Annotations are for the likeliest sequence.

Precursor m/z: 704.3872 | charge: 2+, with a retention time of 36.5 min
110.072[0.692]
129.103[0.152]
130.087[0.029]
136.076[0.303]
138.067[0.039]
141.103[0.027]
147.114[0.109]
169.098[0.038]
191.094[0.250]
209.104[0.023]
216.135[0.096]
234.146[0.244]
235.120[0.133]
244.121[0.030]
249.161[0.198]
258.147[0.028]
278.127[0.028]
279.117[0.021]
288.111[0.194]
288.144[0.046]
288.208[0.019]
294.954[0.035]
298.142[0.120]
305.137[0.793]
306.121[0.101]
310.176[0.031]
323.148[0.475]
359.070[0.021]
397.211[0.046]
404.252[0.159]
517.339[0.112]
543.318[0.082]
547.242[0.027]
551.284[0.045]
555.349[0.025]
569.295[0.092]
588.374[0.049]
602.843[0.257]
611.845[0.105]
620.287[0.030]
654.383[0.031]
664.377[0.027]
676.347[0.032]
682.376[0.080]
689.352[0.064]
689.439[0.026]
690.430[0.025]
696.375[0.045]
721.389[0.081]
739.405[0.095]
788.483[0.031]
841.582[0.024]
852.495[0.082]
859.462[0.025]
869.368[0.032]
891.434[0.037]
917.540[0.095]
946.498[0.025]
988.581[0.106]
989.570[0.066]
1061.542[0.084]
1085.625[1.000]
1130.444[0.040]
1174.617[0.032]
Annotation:
- 147.114: y1 +K
- 234.146: y2 +S
- 404.252: y4 +GI
- 517.339: y5 +L
- 588.374: y6 +A
- 788.483: y8 +VT
- 917.540: y9 +E
- 988.581: y10 +A
- 1085.625: y11 +P
- 543.318: y11++
- 611.845: y12++ +H
- 323.148: b3 +NAH
- 620.287: b6 +PAE
- 891.434: b9 +VTA
- 1061.542: b11 +LG
- 1174.617: b12 +I
- 129.103: y1-H2O
- 130.087: y1-NH3
- 216.135: y2-H2O
- 602.843: y12-H2O++
- 305.137: b3-H2O
- 306.121: b3-NH3
- 141.103: internal-PA-CO
- 169.098: internal-PA
- 209.104: internal-AH
- 235.120: internal-HP
- 258.147: internal-GIS
- 298.142: internal-PAE
- 397.211: internal-PAEV
- 569.295: internal-PAEVTA
- 110.072: immonium H
Sequence: NAHPAEVTALGISK - 99%
Formula: C61H102N18O20 | Explained intensity: 72% | Bonds covered: 11 of 13 | Order not fixed by the main ion series: N1-A2, V7-T8

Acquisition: Sampled organism(s): Homo sapiens. Fragmentation technique: HCD.